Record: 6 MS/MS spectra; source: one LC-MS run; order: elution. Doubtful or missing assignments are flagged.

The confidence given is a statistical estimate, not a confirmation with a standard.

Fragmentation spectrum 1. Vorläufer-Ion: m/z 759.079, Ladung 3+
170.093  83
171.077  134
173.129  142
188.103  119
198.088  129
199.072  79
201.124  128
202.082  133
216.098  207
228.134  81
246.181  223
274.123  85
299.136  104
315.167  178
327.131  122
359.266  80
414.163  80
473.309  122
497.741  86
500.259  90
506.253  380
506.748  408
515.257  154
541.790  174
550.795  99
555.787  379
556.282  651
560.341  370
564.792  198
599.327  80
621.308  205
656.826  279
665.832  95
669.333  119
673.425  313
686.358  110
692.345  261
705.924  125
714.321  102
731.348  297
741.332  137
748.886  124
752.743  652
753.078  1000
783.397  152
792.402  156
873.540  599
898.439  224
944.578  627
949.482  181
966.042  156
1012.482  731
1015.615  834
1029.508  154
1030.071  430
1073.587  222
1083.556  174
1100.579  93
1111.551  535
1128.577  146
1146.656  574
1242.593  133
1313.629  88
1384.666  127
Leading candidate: QSGASVRTQNVMAALSISNIVK picked at isotope +1
Assignment confidence: secure
PTMs: none
Intensity explained: 89%
Peaks accounted for: {"y2+": 246.18, "y3+": 359.27, "y4+": 473.31, "y5+": 560.34, "y6+": 673.43, "y8+": 873.54, "y9+": 944.58, "y10+": 1015.62, "y11+": 1146.66, "y18++": 966.04, "y20++": 1030.07, "y21++": 1073.59, "b2+": 216.10, "b7+": 686.36, "b10+": 1029.51, "b10++": 515.26, "b11+": 1128.58, "b11++": 564.79, "b13++": 665.83, "b2-H2O+": 198.09, "b2-NH3+": 199.07, "b4-NH3+": 327.13, "b5-NH3+": 414.16, "b7-NH3+": 669.33, "b9-NH3+": 898.44, "b10-NH3+": 1012.48, "b10-H2O++": 506.25, "b10-NH3++": 506.75, "b11-NH3+": 1111.55, "b11-H2O++": 555.79, "b11-NH3++": 556.28, "b12-NH3+": 1242.59, "b12-H2O++": 621.31, "b13-NH3+": 1313.63, "b13-H2O++": 656.83, "b14-NH3+": 1384.67, "b14-H2O++": 692.35, "b15-H2O++": 748.89, "b16-H2O++": 792.40, "b19-H2O++": 949.48, "a2+": 188.10, "a11+": 1100.58, "precursor-H2O+++": 752.74, "precursor-NH3+++": 753.08, "internal LS-CO": 173.13, "internal LS": 201.12, "internal SN": 202.08, "internal NI": 228.13, "internal MAA": 274.12, "internal ISN": 315.17, "internal RTQN": 500.26}

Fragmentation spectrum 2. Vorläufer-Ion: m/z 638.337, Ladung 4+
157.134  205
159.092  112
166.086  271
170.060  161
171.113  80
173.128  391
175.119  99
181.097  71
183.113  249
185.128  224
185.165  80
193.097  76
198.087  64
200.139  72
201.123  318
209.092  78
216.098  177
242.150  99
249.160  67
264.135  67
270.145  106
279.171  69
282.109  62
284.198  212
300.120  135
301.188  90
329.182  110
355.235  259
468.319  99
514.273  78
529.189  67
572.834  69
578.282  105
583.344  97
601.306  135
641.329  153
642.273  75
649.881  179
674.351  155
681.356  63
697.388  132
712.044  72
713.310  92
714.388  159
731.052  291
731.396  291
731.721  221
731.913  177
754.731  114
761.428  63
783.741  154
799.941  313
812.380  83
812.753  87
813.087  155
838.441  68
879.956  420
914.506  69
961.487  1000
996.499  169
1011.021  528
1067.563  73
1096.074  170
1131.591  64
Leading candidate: LSSAGLVYC[Carbamidomethyl]HYGERVIQSILQR picked at isotope +1
Assignment confidence: secure
PTMs: carbamidomethylation on C9
Intensity explained: 57%
Peaks accounted for: {"y1+": 175.12, "y11++": 649.88, "y13++": 799.94, "y14++": 879.96, "y15++": 961.49, "y15+++": 641.33, "y16++": 1011.02, "y16+++": 674.35, "y17++": 1067.56, "y17+++": 712.04, "y18++": 1096.07, "y18+++": 731.05, "y19++": 1131.59, "y19+++": 754.73, "y20+++": 783.74, "y21+++": 812.75, "b2+": 201.12, "b2-H2O+": 183.11, "b3-H2O+": 270.15, "a2+": 173.13, "internal GL": 171.11, "internal QS-H2O": 198.09, "internal QS": 216.10, "internal IQ": 242.15, "internal IQS": 329.18, "internal ILQ": 355.24, "y21+++ isotope": 813.09}

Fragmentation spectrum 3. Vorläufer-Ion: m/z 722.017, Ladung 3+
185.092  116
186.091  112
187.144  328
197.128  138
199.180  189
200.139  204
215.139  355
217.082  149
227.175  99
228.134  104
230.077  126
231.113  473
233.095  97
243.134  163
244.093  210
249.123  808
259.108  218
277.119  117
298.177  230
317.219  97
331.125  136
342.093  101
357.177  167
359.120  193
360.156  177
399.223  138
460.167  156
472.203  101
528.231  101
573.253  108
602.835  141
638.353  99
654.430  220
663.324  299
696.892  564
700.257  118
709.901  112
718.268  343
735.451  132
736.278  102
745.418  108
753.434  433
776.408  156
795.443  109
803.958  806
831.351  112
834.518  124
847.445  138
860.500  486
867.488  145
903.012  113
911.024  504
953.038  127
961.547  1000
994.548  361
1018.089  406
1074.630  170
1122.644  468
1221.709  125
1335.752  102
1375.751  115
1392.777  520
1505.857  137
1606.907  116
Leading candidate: TMVQGGGTFGTFMAIGTGIRC[Carbamidomethyl] picked at isotope +2
Assignment confidence: uncertain
Peaks accounted for: {"y6+": 663.32, "y7+": 776.41, "y8+": 847.45, "b2+": 233.10}

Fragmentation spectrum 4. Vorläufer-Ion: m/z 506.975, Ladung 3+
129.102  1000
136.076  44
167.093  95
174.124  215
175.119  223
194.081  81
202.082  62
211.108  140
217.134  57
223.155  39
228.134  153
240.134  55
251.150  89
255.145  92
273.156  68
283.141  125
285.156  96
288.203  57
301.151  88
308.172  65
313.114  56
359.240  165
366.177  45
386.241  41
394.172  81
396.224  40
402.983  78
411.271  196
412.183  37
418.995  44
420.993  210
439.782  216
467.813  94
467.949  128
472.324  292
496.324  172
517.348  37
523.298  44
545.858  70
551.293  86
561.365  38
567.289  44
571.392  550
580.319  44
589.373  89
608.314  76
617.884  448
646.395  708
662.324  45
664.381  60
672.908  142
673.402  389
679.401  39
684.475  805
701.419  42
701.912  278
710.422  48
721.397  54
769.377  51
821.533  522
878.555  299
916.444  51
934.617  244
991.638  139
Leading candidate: VQGGSVLH[Carbamidomethyl]LVLALR
Assignment confidence: uncertain
Peaks accounted for: {"y1+": 175.12, "y2+": 288.20, "y3+": 359.24, "y4+": 472.32, "y5+": 571.39, "y6+": 684.48, "y7+": 878.56, "y7++": 439.78, "y8+": 991.64, "y8++": 496.32, "y9++": 545.86, "y10++": 589.37, "y11++": 617.88, "y12++": 646.40, "y13++": 710.42, "b2+": 228.13, "b3+": 285.16, "b13++": 672.91, "y13-H2O++": 701.42, "y13-NH3++": 701.91, "b2-NH3+": 211.11, "b5-NH3+": 412.18, "internal GGS": 202.08, "internal GGSV": 301.15, "internal LH[Carbamidomethyl]": 308.17}

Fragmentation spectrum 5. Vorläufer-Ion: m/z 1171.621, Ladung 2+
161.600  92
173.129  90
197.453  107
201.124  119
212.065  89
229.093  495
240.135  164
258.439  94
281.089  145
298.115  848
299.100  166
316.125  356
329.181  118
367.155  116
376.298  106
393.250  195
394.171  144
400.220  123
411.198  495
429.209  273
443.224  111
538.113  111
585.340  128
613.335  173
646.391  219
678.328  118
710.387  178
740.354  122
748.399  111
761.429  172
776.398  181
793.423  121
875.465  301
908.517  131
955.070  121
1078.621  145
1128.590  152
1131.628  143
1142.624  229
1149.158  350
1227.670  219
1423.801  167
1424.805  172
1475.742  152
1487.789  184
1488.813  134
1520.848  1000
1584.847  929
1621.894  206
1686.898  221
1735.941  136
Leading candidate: NNSLLNTPPTFGIYVM[Oxidation]GLVFK picked at isotope +1
Assignment confidence: probable
PTMs: oxidation on M16
Intensity explained: 65%
Peaks accounted for: {"y3+": 393.25, "y6+": 710.39, "y10+": 1142.62, "y13+": 1487.79, "y14+": 1584.85, "b2+": 229.09, "b3+": 316.13, "b4+": 429.21, "y6-CH4SO+": 646.39, "y8-CH4SO+": 908.52, "y10-CH4SO+": 1078.62, "y13-CH4SO+": 1423.80, "y14-CH4SO+": 1520.85, "y15-CH4SO+": 1621.89, "y16-CH4SO+": 1735.94, "b2-NH3+": 212.07, "b3-H2O+": 298.12, "b3-NH3+": 299.10, "b4-H2O+": 411.20, "b7-NH3+": 740.35, "internal SL-CO": 173.13, "internal SL": 201.12, "internal LNT": 329.18, "internal PPTFGI": 613.34, "y13-CH4SO+ isotope": 1424.81}

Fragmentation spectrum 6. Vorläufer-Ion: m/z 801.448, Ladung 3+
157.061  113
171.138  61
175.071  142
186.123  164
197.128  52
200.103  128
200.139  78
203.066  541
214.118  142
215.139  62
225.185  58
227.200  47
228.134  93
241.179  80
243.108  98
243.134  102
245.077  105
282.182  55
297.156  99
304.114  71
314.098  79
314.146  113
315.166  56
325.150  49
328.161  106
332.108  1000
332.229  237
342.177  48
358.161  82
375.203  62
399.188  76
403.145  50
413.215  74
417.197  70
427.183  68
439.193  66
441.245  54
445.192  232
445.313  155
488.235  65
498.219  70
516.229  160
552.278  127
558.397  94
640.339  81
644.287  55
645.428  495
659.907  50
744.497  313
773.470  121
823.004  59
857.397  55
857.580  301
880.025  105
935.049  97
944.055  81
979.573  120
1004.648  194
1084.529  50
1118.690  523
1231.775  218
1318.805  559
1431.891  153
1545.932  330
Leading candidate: SDELAQNVNLSINFLVSLLK[Carbamidomethyl]K
Assignment confidence: uncertain
Next best: SDELAQNVNLSINFLVSLLKK[Carbamidomethyl] - outside chance
The doubt is over which residue is modified.
Peaks accounted for for the first candidate: {"y2+": 332.23, "y3+": 445.31, "y4+": 558.40, "y5+": 645.43, "y6+": 744.50, "y7+": 857.58, "y8+": 1004.65, "y9+": 1118.69, "y10+": 1231.78, "y11+": 1318.81, "y11++": 659.91, "y12+": 1431.89, "y13+": 1545.93, "y13++": 773.47, "y14++": 823.00, "y15++": 880.03, "y16++": 944.06, "y17++": 979.57, "b2+": 203.07, "b3+": 332.11, "b4+": 445.19, "b5+": 516.23, "b6+": 644.29, "b8+": 857.40, "b10+": 1084.53, "y16-H2O++": 935.05, "b3-H2O+": 314.10, "b4-H2O+": 427.18, "b5-H2O+": 498.22, "a2+": 175.07, "a3+": 304.11, "a4+": 417.20, "a5+": 488.24, "internal NV-CO": 186.12, "internal AQ": 200.10, "internal NL-CO": 200.14, "internal NV": 214.12, "internal EL-CO": 215.14, "internal NL": 228.13, "internal QN": 243.11, "internal EL": 243.13, "internal DE": 245.08, "internal NLS-H2O": 297.16, "internal AQN": 314.15, "internal NLS": 315.17, "internal NVN": 328.16, "internal QNV": 342.18, "internal DEL": 358.16, "internal INF": 375.20, "internal AQNV": 413.22, "internal NVNL": 441.25}

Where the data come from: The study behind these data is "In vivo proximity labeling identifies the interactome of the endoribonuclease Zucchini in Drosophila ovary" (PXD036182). Taxonomy: Drosophila melanogaster. Conditions of this sample: material: ovary; genotype: transgenic Zucchini-TurboID; treatment: bait: Zucchini-TurboID; extract: streptavidin-enriched biotinylated peptides. Digestion enzyme: trypsin. The instrument in this experiment was Orbitrap Eclipse; ions were fragmented by HCD.